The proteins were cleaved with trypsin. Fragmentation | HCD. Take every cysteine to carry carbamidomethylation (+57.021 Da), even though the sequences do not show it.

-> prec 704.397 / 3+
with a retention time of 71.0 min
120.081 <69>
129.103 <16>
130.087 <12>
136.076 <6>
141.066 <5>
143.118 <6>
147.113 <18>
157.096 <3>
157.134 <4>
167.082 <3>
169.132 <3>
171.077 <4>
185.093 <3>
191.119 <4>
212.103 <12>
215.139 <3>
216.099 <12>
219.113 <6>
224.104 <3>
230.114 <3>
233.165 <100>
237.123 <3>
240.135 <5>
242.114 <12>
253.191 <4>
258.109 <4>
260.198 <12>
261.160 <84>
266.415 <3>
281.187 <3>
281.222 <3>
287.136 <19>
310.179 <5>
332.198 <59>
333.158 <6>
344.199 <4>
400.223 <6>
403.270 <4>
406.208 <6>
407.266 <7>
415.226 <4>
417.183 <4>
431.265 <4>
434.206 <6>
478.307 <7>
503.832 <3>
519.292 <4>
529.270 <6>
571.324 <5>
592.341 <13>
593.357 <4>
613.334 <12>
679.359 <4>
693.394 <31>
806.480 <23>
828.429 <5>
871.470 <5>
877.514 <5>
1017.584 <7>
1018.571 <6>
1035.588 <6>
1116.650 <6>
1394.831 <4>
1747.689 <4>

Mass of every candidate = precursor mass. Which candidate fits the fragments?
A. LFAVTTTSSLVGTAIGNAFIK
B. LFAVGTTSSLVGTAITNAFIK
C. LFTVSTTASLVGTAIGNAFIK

B
Matched b and y ions: 8 for A, 12 for B and 6 for C.

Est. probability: 99%
Assigned peaks: 233.165 (a_2), 261.160 (b_2), 120.081 (imm F), 332.198 (b_3), 693.394 (y_6), 806.480 (y_7), 287.136 (int(TNA)), 147.113 (y_1), 129.103 (y_1-18), 592.341 (y_5), 130.087 (y_1-17), 216.099 (int(TN)), 212.103 (int(GTA-18)), 260.198 (y_2), 407.266 (y_3), 478.307 (y_4), 1017.584 (y_10-18), 1018.571 (y_10-17), 400.223 (int(AITN)), 219.113 (int(FA)), 1035.588 (y_10), 1116.650 (y_11-18), 434.206 (int(TNAF)), 333.158 (int(NAF)), 571.324 (b_6-18), 877.514 (y_8), 191.119 (int(FA-28)), 431.265 (b_4), 403.270 (a_4), 230.114 (int(GTA)), 157.096 (int(VG)), 215.139 (int(IT))